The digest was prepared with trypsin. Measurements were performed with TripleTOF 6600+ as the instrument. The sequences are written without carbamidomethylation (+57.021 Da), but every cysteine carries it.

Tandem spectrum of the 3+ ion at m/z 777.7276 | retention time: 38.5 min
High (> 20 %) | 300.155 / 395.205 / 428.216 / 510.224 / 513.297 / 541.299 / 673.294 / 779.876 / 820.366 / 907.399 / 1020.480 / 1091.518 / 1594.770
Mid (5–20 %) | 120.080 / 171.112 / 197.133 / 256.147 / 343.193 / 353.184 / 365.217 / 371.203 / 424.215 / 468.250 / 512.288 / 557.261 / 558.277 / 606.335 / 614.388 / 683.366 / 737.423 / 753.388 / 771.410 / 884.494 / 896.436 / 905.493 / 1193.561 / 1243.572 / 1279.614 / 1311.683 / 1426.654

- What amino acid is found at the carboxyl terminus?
  Arginine (R)

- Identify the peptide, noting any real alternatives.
  AVEAGIPVPAFSTALSFYDGYR, 0.99

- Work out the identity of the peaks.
  y7: 907.40
y8: 1020.48
y6: 820.37
b6: 541.30
b5: 428.22
y5: 673.29
y3: 395.21
y4: 510.22
y14: 1594.77
b3: 300.16
y9: 1091.52
y12: 1426.65
internal PVPA: 365.22
b2: 171.11
internal PVPAF: 512.29
y11: 1279.61
b8: 737.42
F immonium: 120.08
b4-H2O: 353.18
b14: 1311.68

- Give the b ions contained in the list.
  b2, b3, b5, b6, b8 and b14.